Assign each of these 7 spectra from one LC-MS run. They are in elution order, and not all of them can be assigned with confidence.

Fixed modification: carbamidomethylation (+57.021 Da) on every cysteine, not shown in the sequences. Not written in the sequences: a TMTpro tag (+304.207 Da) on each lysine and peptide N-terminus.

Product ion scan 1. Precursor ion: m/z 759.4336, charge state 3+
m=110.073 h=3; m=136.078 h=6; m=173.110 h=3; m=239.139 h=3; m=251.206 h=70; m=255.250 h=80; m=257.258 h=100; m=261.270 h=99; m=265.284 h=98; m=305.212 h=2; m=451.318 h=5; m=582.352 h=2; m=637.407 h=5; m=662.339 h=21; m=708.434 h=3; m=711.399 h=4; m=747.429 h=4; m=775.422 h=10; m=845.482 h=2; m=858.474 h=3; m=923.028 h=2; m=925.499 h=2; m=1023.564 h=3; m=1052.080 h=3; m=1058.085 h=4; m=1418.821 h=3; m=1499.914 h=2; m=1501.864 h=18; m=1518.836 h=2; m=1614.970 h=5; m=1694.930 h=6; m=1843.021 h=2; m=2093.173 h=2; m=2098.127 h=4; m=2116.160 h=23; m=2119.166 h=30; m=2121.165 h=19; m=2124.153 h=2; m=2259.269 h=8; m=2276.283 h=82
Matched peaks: intact tag at 305.212; y1 at 451.318; y2 at 582.352; b3 at 662.339; y3 at 711.399; a4 at 747.429; b4 at 775.422; y4 at 858.474; b7 at 1418.821; y7 at 1501.864; b9 at 1694.930; precursor at 2276.283
Top candidate: QNDIPNKFEMK - 0.90
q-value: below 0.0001

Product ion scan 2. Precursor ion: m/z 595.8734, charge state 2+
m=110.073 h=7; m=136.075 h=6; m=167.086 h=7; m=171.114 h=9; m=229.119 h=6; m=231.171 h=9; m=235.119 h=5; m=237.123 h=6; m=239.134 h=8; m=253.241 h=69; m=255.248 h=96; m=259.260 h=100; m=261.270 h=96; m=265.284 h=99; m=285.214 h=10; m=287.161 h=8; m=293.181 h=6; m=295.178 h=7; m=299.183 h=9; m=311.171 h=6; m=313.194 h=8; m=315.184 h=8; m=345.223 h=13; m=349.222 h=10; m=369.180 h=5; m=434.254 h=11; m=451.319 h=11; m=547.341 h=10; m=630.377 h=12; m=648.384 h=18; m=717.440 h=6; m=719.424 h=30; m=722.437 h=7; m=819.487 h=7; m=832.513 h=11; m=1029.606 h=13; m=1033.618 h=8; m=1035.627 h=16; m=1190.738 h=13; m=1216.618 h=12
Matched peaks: b4 at 717.440; precursor at 1190.738
Top candidate: LVAEVSLR - 0.60 / something unlisted - 0.40

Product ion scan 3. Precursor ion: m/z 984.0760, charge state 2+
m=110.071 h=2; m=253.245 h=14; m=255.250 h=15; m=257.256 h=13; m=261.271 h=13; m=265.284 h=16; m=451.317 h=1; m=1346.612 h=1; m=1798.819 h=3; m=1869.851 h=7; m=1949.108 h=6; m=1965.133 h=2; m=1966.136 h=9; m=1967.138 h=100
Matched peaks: y1 at 451.317; precursor at 1967.138
Top candidate: TNVSINNENLLK - 0.60 / something unlisted - 0.40

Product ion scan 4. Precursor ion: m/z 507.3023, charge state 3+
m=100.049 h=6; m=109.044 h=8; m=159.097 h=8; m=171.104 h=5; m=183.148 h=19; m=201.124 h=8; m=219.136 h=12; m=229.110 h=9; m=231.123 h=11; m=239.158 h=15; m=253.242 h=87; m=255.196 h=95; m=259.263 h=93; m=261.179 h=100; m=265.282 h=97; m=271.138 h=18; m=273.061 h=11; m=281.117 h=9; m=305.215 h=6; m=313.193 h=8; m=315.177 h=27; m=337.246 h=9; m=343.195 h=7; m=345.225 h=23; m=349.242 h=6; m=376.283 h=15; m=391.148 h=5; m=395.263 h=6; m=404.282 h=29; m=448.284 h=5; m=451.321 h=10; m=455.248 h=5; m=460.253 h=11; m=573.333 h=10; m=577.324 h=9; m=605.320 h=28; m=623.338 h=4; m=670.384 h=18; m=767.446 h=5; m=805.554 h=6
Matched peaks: -
Top candidate: unidentified

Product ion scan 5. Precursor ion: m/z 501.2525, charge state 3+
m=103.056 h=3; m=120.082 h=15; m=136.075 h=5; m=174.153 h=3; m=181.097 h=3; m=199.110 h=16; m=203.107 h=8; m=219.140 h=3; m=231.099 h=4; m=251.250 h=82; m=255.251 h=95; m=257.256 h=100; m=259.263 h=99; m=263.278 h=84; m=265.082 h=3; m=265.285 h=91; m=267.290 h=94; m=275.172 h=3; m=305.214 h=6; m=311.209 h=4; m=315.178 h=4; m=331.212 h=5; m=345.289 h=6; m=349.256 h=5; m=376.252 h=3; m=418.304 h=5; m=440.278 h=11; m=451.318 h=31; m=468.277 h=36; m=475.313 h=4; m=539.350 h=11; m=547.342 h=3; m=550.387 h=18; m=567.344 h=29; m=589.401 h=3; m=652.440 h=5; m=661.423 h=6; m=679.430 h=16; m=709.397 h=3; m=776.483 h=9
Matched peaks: imm F at 120.082; intact tag at 305.214; y3 at 331.212; b1 at 418.304; b2 at 547.342
Top candidate: LEAMCFDGVR - 0.90
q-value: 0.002
Protein's organism: Cricetulus griseus

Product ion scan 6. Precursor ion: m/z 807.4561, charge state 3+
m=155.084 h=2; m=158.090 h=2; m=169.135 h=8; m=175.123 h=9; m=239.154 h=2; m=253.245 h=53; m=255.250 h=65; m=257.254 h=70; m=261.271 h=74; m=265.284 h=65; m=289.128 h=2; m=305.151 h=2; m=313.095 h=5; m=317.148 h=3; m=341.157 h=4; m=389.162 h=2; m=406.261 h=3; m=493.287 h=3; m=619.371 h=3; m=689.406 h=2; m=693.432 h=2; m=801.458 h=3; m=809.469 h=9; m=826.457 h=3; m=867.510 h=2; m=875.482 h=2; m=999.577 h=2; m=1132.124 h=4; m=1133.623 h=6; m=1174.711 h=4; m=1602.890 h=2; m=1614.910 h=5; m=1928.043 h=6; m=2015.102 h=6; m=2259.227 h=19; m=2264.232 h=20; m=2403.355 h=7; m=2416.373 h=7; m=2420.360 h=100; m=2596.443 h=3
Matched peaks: y1-NH3 at 158.090; b1 at 406.261; b2 at 493.287; b4 at 689.406; precursor-H2O^3 at 801.458; b6 at 875.482; y7 at 1174.711; y12 at 1602.890; y15 at 1928.043; y16 at 2015.102
Top candidate: TSPVEGLSGNPLDLEKR - 0.90
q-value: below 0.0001
Protein's organism: Cricetulus griseus

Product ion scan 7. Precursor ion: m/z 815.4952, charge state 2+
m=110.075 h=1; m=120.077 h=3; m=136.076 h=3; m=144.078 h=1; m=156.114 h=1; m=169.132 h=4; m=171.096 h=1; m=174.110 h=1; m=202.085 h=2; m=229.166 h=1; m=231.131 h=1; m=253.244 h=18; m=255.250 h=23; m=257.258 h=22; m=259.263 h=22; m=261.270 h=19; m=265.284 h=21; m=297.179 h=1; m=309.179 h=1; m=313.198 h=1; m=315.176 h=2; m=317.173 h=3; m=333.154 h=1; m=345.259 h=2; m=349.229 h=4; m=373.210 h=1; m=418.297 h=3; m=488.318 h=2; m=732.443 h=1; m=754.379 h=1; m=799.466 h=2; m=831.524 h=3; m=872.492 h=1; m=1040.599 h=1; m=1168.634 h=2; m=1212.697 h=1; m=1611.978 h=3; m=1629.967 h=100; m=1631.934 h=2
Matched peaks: b1 at 418.297; y4 at 488.318; y7 at 799.466; b5 at 831.524; y11 at 1212.697
Top candidate: IISNVPVDSLIR - 0.90
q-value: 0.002

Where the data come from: The sample analysed here came from Cricetulus griseus. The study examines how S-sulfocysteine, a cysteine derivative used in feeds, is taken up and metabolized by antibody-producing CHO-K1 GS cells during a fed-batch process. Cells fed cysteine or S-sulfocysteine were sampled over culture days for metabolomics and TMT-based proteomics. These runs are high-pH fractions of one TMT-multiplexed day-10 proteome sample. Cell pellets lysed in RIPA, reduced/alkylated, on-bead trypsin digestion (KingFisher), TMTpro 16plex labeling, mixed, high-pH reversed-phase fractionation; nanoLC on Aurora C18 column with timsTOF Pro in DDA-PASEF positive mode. Sample details: run type: fraction series; strain: CHO-K1 GS; material: cells; extract: tryptic peptides, high pH reversed-phase fraction; fraction: fraction 3. The peptides come from proteins digested with trypsin. Which instrument? timsTOF Pro.